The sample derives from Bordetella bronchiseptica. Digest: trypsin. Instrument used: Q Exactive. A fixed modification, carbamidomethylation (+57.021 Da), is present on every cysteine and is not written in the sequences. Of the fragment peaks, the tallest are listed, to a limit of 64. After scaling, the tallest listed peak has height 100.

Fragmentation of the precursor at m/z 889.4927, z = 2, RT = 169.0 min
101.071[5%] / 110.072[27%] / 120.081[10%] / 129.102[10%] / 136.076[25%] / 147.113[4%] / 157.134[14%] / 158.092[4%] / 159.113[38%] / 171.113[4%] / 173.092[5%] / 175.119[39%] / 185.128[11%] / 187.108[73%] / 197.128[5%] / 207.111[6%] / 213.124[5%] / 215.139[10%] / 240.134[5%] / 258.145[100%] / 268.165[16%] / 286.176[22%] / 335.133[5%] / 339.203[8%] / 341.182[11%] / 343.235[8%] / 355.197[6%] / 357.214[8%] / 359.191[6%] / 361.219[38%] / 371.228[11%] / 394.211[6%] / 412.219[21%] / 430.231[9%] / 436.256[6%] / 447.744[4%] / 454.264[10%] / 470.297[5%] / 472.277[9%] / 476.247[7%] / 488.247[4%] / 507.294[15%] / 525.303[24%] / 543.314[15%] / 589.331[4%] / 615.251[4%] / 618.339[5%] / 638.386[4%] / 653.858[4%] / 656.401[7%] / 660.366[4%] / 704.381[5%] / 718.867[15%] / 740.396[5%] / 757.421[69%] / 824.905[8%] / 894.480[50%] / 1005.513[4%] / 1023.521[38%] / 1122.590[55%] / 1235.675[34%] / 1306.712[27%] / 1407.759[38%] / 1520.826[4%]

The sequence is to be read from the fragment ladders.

Precursor neutral mass is 1776.971 Da (m/z 889.4927, charge state 2+).

y series from the C-terminal end, starting value H2O + H+ (19.018):
y1 175.119: +156.101 = R
y3 361.219: +186.100 = possibly S + V
y4 476.247: +115.028 = D
y5 589.331: +113.084 = L/I
y6 660.366: +71.035 = A
y7 757.421: +97.055 = P
y8 894.480: +137.059 = H
y9 1023.521: +129.041 = E
y10 1122.590: +99.069 = V
y11 1235.675: +113.085 = L/I
y12 1306.712: +71.037 = A
y13 1407.759: +101.047 = T
Subtracting the last y ion from MH+: 370.22 = residues not identified by this step

From a start of one proton (1.007), the b ions read from the N-terminal end:
b2 187.108: +186.101 = possibly S + V
b3 258.145: +71.037 = A
b4 371.228: +113.083 = L/I
b5 472.277: +101.049 = T
b6 543.314: +71.037 = A
b7 656.401: +113.087 = L/I

From these steps alone: [186.101 Da]ALTALVEHPALD[186.100 Da]R. Read L as L or I.

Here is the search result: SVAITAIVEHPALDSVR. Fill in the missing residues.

186.101: SV, 186.100 by calculation
186.100: SV, 186.100 by calculation
Total: 1776.973 Da calculated, 1776.971 Da from the precursor.

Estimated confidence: very strong
Assigned peaks: {"175.119": "y1", "361.219": "y3", "476.247": "y4", "589.331": "y5", "660.366": "y6", "757.421": "y7", "894.480": "y8", "447.744": "y8²⁺", "1023.521": "y9", "1122.590": "y10", "1235.675": "y11", "618.339": "y11²⁺", "1306.712": "y12", "653.858": "y12²⁺", "1407.759": "y13", "704.381": "y13²⁺", "187.108": "b2", "258.145": "b3", "371.228": "b4", "472.277": "b5", "543.314": "b6", "656.401": "b7", "158.092": "y1-NH3", "740.396": "y7-NH3", "1005.513": "y9-H2O", "240.134": "b3-H2O", "454.264": "b5-H2O", "525.303": "b6-H2O", "638.386": "b7-H2O", "159.113": "a2", "343.235": "a4", "157.134": "internal AI-CO", "171.113": "internal VA", "173.092": "internal TA", "185.128": "internal AI", "197.128": "internal IT-H2O", "215.139": "internal IT", "268.165": "internal AIT-H2O", "286.176": "internal AIT", "357.214": "internal AITA", "110.072": "imm H"}